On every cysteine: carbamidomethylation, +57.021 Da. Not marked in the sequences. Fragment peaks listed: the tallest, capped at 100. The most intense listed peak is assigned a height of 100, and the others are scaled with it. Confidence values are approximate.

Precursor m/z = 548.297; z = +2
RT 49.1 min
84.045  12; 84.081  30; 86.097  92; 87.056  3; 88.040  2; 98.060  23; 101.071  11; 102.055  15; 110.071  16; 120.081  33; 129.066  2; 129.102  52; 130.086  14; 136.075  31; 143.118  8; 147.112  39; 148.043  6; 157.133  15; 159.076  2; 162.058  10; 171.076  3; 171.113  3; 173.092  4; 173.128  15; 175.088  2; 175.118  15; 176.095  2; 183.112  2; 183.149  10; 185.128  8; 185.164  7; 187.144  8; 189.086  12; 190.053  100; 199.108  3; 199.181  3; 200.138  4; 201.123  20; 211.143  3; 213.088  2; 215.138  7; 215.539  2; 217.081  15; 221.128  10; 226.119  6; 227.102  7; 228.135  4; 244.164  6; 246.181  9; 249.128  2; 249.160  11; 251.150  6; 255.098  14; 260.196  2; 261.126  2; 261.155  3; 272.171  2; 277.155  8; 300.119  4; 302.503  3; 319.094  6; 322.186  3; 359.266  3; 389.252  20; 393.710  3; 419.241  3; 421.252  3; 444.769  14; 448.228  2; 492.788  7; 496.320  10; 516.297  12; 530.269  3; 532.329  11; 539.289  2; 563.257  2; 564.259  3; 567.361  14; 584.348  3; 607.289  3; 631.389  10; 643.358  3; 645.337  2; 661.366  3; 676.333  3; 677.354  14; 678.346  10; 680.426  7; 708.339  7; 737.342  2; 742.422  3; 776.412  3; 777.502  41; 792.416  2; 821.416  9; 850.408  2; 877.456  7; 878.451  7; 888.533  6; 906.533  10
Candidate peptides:
1) [Acetyl]-M[Oxidation]EPIAHLVK (high)
Modified residues: acetylation on the N-terminus and oxidation on M1
Protein match: CDGSH iron-sulfur domain-containing protein 2 homologue (100117145, A0A7M7LLU7)
Marked peaks: 84.05 = Imm-E-H2O | 84.08 = Imm-K-NH3 | 86.10 = Imm-L/I | 102.06 = Imm-E | 110.07 = Imm-H | 129.10 = y1-H2O | 130.09 = y1-NH3 | 147.11 = y1 | 162.06 = a1 | 190.05 = b1 | 246.18 = y2 | 255.10 = b2-CH4SO | 319.09 = b2 | 322.19 = int IAH | 359.27 = y3 | 389.25 = y7++ | 419.24 = int PIAH | 421.25 = int AHLV | 444.77 = y8-H2O++ | 496.32 = y4 | 516.30 = parent-CH4SO++ | 539.29 = parent-H2O++ | 567.36 = y5 | 631.39 = int PIAHLV | 777.50 = y7 | 850.41 = b7 | 888.53 = y8-H2O | 906.53 = y8

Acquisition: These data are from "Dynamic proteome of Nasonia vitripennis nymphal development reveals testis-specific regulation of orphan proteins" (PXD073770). Sample source (organism): Nasonia vitripennis. Protease: trypsin. Mass spectrometer used: Q Exactive HF.